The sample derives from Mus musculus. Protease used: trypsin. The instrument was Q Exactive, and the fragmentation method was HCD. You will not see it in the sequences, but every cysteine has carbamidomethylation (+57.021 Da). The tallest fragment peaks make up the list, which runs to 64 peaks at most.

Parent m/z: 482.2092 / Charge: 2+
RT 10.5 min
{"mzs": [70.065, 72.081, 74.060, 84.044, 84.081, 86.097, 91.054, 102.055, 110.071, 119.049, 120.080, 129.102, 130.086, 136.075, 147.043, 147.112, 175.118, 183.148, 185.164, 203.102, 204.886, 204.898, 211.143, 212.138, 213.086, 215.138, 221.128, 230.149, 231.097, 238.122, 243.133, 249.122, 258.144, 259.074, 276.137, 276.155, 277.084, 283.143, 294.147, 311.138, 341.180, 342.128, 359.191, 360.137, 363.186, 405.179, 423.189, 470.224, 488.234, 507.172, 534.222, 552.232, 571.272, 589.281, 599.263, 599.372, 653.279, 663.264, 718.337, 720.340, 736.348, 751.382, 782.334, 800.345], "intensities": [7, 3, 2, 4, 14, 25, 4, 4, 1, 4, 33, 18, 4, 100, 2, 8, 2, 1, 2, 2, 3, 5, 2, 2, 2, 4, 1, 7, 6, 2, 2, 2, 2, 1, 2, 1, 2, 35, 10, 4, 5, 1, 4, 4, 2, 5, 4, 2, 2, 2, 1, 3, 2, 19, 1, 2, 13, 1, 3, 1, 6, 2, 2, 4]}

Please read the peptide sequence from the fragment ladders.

The 2+ precursor ion, m/z 482.2092, has neutral mass 962.404 Da.

Reading from the C-terminal end, the y series starts at water plus a proton (19.018):
y1 147.112: +128.094 = K
y2 294.147: +147.035 = M(+15.99)
y3 423.189: +129.042 = E
y4 552.232: +129.043 = E
y5 653.279: +101.047 = T
y6 800.345: +147.066 = F
Whole peptide (MH+) minus the last y ion: 163.07 = Y

The peptide matched here is YFTEEM(ox)K; its mass is calculated as 962.406 Da.

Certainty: 99%
Peaks accounted for: {"Y immonium": 136.075, "a2": 283.143, "F immonium": 120.080, "y5-CH4SO": 589.281, "y1-H2O": 129.102, "K-NH3 immonium": 84.081, "y5": 653.279, "y2": 294.147, "y1": 147.112, "y2-CH4SO": 230.149, "y6-CH4SO": 736.348, "int. TE": 231.097, "y3-H2O": 405.179, "y1-NH3": 130.086, "int. TEE": 360.137, "y3": 423.189, "E-H2O immonium": 84.044, "b2": 311.138, "y6": 800.345, "y3-CH4SO": 359.191, "E immonium": 102.055, "y4": 552.232, "int. TE-H2O": 213.086, "y4-CH4SO": 488.234, "y2-H2O": 276.137, "y6-H2O": 782.334, "int. EM(ox)": 277.084, "int. TE-CO": 203.102, "int. TEEM(ox)": 507.172, "T immonium": 74.060, "int. FT": 249.122, "int. TEE-H2O": 342.128, "int. FT-CO": 221.128, "y4-H2O": 534.222, "int. EM(ox)-H2O": 259.074}